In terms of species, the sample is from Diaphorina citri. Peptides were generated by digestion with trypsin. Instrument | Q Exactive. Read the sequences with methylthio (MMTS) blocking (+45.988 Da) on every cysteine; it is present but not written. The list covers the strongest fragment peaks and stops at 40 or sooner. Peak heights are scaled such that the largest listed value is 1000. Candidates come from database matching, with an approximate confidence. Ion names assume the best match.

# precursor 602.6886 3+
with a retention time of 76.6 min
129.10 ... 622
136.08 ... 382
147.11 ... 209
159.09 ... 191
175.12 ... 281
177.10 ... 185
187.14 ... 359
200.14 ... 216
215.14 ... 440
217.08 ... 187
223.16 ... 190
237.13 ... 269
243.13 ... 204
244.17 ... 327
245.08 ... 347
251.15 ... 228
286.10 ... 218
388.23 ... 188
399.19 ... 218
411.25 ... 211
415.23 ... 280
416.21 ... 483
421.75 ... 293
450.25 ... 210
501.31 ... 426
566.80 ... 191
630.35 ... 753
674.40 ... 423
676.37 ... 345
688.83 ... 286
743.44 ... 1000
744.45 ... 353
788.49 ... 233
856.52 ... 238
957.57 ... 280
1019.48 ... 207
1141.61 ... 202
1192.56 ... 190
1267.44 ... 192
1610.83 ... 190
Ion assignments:
| m/z | ion |
|---|---|
| 175.12 | y1 |
| 388.23 | y3 |
| 501.31 | y4 |
| 630.35 | y5 |
| 743.44 | y6 |
| 856.52 | y7 |
| 957.57 | y8 |
| 251.15 | b2 |
| 223.16 | a2 |
Peptide: HIEKLEVTILELNVR [near certain]
Mods: none
Calculated mass: 1805.0411 Da
Mass error: +1.6 ppm
Backbone bonds with an ion: 8 of 14
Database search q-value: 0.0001
Protein match: Paramyosin, long form (LOC103508718, A0A3Q0IRX6)
Organism: Diaphorina citri
Observed mass: 1805.044 Da